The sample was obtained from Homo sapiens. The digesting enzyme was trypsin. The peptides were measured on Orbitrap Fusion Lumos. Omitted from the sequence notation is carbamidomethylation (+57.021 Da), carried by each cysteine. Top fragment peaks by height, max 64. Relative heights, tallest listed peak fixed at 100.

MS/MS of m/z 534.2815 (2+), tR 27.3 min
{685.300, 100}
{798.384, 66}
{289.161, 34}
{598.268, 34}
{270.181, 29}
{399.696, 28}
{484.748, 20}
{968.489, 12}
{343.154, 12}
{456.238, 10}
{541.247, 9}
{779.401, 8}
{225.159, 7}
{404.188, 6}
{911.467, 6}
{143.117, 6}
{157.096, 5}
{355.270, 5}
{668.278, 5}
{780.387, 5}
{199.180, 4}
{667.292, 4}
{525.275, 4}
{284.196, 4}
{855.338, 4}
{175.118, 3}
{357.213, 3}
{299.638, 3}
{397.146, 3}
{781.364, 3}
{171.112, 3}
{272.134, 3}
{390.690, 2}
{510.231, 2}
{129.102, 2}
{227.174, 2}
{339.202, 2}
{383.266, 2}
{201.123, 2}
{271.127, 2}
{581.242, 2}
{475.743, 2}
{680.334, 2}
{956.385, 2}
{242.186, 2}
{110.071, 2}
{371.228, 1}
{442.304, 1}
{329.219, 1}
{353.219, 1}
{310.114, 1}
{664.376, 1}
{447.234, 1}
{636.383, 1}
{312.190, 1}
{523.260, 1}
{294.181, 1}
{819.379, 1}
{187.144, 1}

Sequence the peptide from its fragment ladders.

Precursor: m/z 534.2815; charge: 2+; neutral mass: 1066.548 Da.

Reading from the C-terminal end, the y series starts at water plus a proton (19.018):
y1 175.118: +156.100 = R
y2 289.161: +114.043 = N
y3 404.188: +115.027 = D
y4 541.247: +137.059 = H
y5 598.268: +57.021 = G
y6 685.300: +87.032 = S
y7 798.384: +113.084 = L/I
y8 911.467: +113.083 = L/I
y9 968.489: +57.022 = G
MH+ - last y ion: 99.07 = V

b series read N-terminus first; origin at a proton (1.007):
b ion 157.096: +156.089 = possibly R, or G + V (order not shown)
b ion 270.181: +113.085 = L/I
b ion 383.266: +113.085 = L/I
b ion 664.376: +281.110 = residues not identified by this step
b ion 779.401: +115.025 = D
Final b -> MH+ less water: 270.14 = possibly N + R (order not shown)

The matching peptide is VGILSGHDNR; 1066.552 Da is its calculated mass. The masses do not tell L from I, so that choice is not read from the ladders.

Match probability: 99%
Annotation:
- 110.07: imm(H)
- 129.10: a2
- 143.12: int. GI-CO
- 157.10: b2
- 171.11: int. GI
- 175.12: y1
- 199.18: int. IL-CO
- 201.12: int. LS
- 227.17: int. IL
- 242.19: a3
- 270.18: b3
- 272.13: y2-NH3
- 284.20: int. GIL
- 289.16: y2
- 299.64: y5²⁺
- 310.11: int. GHD
- 343.15: y6²⁺
- 355.27: a4
- 371.23: int. GILS
- 383.27: b4
- 390.69: y7-H2O²⁺
- 397.15: int. SGHD
- 399.70: y7²⁺
- 404.19: y3
- 456.24: y8²⁺
- 475.74: y9-H2O²⁺
- 484.75: y9²⁺
- 525.28: prec-H2O²⁺
- 541.25: y4
- 581.24: y5-NH3
- 598.27: y5
- 636.38: a7
- 664.38: b7
- 667.29: y6-H2O
- 668.28: y6-NH3
- 685.30: y6
- 779.40: b8
- 781.36: y7-NH3
- 798.38: y7
- 911.47: y8
- 968.49: y9